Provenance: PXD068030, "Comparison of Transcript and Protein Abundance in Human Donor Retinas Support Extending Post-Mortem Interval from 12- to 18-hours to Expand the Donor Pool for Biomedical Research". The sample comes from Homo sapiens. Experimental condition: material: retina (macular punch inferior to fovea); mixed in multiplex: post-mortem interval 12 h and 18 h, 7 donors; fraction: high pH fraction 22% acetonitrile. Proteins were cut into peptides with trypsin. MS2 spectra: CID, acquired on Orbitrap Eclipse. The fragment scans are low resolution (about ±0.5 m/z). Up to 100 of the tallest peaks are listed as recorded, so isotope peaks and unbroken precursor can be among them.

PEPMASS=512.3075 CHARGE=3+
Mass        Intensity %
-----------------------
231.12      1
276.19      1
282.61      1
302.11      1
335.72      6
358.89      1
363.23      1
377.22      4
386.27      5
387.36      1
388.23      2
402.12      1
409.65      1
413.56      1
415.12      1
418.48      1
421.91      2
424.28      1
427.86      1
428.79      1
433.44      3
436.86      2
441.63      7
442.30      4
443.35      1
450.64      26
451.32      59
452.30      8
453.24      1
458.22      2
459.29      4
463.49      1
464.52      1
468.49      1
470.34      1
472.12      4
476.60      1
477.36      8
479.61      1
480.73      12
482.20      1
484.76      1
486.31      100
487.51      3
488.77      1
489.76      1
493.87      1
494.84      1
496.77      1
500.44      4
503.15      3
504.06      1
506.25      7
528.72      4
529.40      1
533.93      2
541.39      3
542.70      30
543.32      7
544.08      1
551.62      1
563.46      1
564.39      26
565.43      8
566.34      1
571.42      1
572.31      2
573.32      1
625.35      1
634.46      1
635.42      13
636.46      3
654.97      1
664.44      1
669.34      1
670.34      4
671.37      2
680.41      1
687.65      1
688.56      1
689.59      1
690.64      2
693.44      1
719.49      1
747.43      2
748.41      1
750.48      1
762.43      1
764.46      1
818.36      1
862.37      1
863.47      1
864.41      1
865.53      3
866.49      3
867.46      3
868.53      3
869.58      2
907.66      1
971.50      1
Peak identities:
335.72 → b3++
377.22 → b4-H2O++
386.27 → b4++
442.30 → b1
443.35 → b1 isotope
450.64 → b5++
451.32 → y1
452.30 → y1 isotope
477.36 → b6-H2O++
486.31 → b6++
533.93 → b7-H2O++
541.39 → b2
542.70 → b7++
564.39 → y2
565.43 → y2 isotope
635.42 → y3
636.46 → y3 isotope
670.34 → b3
671.37 → b3 isotope
865.53 → y5
Sequences that fit:
#1 [TMTpro]-HVETEALK[TMTpro] (99%)
Modified residues: a TMTpro tag on the N-terminus and a TMTpro tag on K8 | Monoisotopic mass: 1533.9012 Da | Mass error: -0.3 ppm | Matched intensity: 69% | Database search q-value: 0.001 | Source protein: Espin (ESPN, B1AK53) | Location: 479-486